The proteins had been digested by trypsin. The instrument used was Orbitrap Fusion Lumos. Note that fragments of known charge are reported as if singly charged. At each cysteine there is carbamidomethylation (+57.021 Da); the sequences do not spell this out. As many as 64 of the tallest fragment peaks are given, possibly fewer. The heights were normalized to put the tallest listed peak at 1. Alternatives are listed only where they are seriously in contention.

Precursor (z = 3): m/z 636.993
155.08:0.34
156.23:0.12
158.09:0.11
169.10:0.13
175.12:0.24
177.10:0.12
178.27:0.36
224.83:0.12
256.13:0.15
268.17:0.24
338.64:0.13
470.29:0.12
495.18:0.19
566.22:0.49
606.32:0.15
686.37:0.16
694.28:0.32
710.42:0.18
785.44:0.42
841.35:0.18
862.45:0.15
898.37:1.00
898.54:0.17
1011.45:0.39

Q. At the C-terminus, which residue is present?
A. R, that is, arginine.

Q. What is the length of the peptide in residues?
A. Number of residues: 16.

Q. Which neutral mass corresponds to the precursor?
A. The value is 1907.957 Da, the product of (m/z − 1.00728) and 3.

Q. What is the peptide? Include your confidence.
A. DLKITDVIIGFQACCR
Certainty: secure

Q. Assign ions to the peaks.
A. 175.12 y1 | 495.18 y3 | 566.22 y4 | 694.28 y5 | 841.35 y6 | 898.37 y7 | 1011.45 y8 | 470.29 b4 | 686.37 b6 | 785.44 b7 | 158.09 y1-NH3

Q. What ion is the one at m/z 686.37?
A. m/z 686.37 represents b6, namely the first 6 residues (DLKITD), charge 1+.